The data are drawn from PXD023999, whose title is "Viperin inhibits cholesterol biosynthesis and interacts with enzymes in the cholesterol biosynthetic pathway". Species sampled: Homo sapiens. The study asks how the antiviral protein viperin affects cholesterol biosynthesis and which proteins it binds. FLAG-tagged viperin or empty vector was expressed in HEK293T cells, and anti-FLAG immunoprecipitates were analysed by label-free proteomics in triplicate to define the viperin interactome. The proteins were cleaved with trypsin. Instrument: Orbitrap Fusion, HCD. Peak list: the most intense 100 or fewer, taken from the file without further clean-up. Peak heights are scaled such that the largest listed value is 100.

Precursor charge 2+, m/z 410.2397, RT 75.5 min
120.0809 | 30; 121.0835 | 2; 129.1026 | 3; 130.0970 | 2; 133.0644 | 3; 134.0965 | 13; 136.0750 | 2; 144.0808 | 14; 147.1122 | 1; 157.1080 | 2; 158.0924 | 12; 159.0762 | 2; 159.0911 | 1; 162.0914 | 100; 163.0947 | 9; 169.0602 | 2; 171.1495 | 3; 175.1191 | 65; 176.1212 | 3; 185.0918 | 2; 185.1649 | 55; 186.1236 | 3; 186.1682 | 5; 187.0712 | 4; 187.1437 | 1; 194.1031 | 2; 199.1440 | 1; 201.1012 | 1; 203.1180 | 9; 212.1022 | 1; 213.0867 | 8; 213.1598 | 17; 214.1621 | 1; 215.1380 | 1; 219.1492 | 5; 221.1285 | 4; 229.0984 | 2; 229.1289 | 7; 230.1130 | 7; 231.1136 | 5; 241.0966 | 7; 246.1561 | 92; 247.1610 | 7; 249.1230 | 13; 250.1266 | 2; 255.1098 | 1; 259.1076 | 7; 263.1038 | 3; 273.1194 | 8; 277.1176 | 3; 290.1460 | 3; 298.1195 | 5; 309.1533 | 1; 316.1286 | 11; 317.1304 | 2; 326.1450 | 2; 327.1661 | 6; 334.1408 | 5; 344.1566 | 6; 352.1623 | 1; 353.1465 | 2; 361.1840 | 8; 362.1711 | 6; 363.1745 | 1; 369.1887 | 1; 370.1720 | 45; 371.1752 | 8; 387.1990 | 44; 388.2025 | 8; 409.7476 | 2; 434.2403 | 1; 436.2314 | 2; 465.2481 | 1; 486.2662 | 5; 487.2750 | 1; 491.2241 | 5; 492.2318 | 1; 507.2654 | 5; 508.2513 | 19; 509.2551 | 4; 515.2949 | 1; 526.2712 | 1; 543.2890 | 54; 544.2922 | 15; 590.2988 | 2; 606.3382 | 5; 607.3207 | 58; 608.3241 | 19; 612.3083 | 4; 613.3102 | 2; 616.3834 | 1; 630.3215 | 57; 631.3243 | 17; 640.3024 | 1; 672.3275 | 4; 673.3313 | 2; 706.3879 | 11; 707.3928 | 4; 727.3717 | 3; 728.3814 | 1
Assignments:
175.1191,y1+
246.1561,y2+
361.1840,y3+
508.2513,y4+
607.3207,y5+
706.3879,y6+
213.1598,b2+
157.1080,y1-H2O+
158.0924,y1-NH3+
229.1289,y2-NH3+
344.1566,y3-NH3+
491.2241,y4-NH3+
590.2988,y5-NH3+
185.1649,a2+
159.0762,internal DA-CO
171.1495,internal VV-CO
187.0712,internal DA
199.1440,internal VV
263.1038,internal FD
334.1408,internal FDA
362.1711,internal VFD
120.0809,F immonium
121.0835,F immonium iso1
176.1212,y1+ iso1
186.1682,a2+ iso1
214.1621,b2+ iso1
247.1610,y2+ iso1
363.1745,internal VFD iso1
492.2318,y4-NH3+ iso1
509.2551,y4+ iso1
608.3241,y5+ iso1
707.3928,y6+ iso1
Putative IDs: {"LVVFDAR": "99%"}
Modifications: none; Formula: C38H62N10O10; Calculated mass: 818.4650 Da; Intensity explained: 45%; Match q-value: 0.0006; Protein match: DNA-directed RNA polymerases I, II, and III subunit RPABC4 (POLR2K, P53803); Species: Homo sapiens; Precursor neutral mass: 818.465 Da